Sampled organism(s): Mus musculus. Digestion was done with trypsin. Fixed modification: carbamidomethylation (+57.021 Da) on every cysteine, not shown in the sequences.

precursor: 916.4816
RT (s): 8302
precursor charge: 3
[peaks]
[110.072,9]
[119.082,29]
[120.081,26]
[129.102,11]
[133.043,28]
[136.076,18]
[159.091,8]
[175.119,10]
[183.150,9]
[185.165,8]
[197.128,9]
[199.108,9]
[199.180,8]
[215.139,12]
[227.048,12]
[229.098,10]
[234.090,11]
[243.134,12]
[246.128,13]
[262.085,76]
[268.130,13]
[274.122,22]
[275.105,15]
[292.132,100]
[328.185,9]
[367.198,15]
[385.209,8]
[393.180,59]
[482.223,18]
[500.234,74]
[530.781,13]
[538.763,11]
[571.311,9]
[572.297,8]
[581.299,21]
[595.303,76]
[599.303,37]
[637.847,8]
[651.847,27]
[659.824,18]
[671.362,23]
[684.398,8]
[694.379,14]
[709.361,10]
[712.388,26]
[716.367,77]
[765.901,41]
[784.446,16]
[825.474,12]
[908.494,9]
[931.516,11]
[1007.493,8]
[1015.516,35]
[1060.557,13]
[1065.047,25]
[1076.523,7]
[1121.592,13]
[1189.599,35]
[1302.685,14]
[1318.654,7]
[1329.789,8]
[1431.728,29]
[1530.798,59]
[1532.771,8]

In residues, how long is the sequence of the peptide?
It has 24 residues.

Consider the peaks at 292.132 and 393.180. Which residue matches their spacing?
The gap is 101.048, which matches threonine (T), residue mass 101.048.

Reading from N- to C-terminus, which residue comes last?
Leucine or isoleucine, i.e. L/I.

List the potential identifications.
{"LPSHHVLFEEIEVPTSVDVLITCI": "99%"}

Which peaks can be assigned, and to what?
{"292.132": "y2", "716.367": "b12++", "595.303": "b10++", "262.085": "int TC", "500.234": "int PTSVD", "1530.798": "b13", "393.180": "y3", "765.901": "b13++", "599.303": "int PTSVDV", "1015.516": "b18++", "1189.599": "b10", "1431.728": "b12", "133.043": "Imm-C(cam)", "651.847": "b11++", "120.081": "Imm-F", "1065.047": "b19++", "671.362": "b6", "274.122": "y2-H2O", "784.446": "b7", "1302.685": "b11", "1121.592": "b20++", "530.781": "b9++", "1060.557": "b9", "243.134": "int EI", "215.139": "int IT", "234.090": "int TC-CO", "931.516": "b8", "197.128": "int VP", "328.185": "int DVL", "199.108": "int PT", "110.072": "Imm-H", "183.150": "a2", "385.209": "int VPTS", "572.297": "b5"}

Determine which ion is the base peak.
The ion at m/z 292.132 is y2, corresponding to the last 2 residues (CI), charge 1+.

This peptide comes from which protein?
Exocyst complex component 3-like protein 4 (Exoc3l4, Q6DIA2), residues 698 to 721.